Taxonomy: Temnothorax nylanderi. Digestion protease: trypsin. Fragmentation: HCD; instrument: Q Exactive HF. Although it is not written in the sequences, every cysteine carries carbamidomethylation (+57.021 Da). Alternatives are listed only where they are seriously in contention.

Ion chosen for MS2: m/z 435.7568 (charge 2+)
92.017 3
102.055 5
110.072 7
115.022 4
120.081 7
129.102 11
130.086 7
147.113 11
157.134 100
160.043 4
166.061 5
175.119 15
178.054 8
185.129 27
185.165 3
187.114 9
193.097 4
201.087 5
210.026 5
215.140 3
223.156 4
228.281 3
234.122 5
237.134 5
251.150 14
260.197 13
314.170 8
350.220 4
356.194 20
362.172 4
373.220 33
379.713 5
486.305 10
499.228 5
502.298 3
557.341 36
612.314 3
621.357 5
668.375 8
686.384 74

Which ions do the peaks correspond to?
175.119 y1 +R | 373.220 y3 +PT | 486.305 y4 +L | 557.341 y5 +A | 686.384 y6 +E | 185.129 b2 +AI | 314.170 b3 +E | 356.194 y3-NH3 | 668.375 y6-H2O | 157.134 a2 | 201.087 int. EA | 102.055 immonium E

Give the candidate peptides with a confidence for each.
- AIEALPTR [99%]

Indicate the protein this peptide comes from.
Apolipophorins (LOC112453878, A0A6J1PMU0, Temnothorax curvispinosus), residues 503 to 510 (other genes whose proteins hold it: 1).

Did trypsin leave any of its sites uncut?
No missed sites.